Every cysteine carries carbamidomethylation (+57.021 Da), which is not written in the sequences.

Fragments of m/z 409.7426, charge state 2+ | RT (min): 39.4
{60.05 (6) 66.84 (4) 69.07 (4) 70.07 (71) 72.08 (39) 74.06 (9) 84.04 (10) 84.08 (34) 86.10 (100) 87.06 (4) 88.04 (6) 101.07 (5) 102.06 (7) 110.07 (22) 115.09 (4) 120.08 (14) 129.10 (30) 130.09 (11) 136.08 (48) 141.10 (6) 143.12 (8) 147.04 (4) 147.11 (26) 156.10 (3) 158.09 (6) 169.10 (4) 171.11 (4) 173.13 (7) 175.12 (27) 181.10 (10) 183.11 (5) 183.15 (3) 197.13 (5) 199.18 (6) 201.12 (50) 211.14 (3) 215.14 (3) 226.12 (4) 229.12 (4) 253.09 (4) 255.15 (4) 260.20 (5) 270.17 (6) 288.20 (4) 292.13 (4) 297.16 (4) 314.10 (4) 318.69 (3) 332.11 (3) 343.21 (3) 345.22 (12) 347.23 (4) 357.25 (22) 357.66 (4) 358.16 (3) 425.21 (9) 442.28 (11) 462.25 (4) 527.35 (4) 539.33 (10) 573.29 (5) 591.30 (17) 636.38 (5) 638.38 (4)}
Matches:
1. YQAVPLK: highly likely
Elemental formula: C39H63N9O10; Calculated mass: 817.4698 Da; Explained intensity: 56%; Cleavages seen: 4 of 6; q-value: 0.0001
Assigned peaks: immonium P 70.07; immonium V 72.08; immonium Q-NH3 84.04; immonium K-NH3 84.08; immonium L/I 86.10; immonium Q 101.07; y(1)-H2O 129.10; y(1)-NH3 130.09; immonium Y 136.08; int. AV-CO 143.12; y(1) 147.11; int. AV 171.11; int. PL-CO 183.15; int. VP 197.13; int. PL 211.14; y(2) 260.20; b(2) 292.13; y(3) 357.25; y(5) 527.35; y(6)-NH3 638.38

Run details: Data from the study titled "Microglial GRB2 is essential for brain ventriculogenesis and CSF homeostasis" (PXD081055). Species of origin: Mus musculus. Sample details: material: whole brain; genotype: microglia-specific Grb2 knockout (Cx3cr1-Cre Grb2 fl/fl); health: hydrocephalus. The proteins underwent trypsin digestion. Spectra from Q Exactive Plus, fragmentation method HCD.